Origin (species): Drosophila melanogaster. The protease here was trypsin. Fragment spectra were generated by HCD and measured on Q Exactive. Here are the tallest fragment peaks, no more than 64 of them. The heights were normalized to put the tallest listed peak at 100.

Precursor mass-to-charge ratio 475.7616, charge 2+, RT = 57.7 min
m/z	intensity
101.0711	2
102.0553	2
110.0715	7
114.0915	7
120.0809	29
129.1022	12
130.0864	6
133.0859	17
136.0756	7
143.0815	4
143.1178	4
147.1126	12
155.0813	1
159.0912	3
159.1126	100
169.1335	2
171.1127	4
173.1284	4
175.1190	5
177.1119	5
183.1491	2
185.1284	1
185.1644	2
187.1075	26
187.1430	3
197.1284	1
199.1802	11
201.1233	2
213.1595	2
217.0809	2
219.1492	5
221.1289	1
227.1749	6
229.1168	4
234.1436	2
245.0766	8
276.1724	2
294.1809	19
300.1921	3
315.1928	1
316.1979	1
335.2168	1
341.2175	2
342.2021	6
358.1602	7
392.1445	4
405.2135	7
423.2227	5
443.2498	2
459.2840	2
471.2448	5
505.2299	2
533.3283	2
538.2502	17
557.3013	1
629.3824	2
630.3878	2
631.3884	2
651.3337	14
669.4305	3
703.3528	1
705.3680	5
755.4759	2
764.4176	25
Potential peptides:
- SVLIDEFK (prob. 0.99)
PTMs: none
Precursor mass error: -3.6 ppm
Matched intensity: 74%
Backbone bonds with an ion: 6 of 7
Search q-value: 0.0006
Source protein: Gag protein (gag, Q967T3)
Protein's organism: Drosophila melanogaster
Annotation: {"147.1126": "y1", "294.1809": "y2", "423.2227": "y3", "538.2502": "y4", "651.3337": "y5", "764.4176": "y6", "187.1075": "b2", "300.1921": "b3", "129.1022": "y1-H2O", "130.0864": "y1-NH3", "276.1724": "y2-H2O", "405.2135": "y3-H2O", "159.1126": "a2", "185.1644": "internal VL-CO", "199.1802": "internal LI-CO", "201.1233": "internal ID-CO", "213.1595": "internal VL", "217.0809": "internal DE-CO", "227.1749": "internal LI", "229.1168": "internal ID", "245.0766": "internal DE", "342.2021": "internal LID", "358.1602": "internal IDE", "392.1445": "internal DEF", "471.2448": "internal LIDE", "505.2299": "internal IDEF", "102.0553": "E immonium", "120.0809": "F immonium"}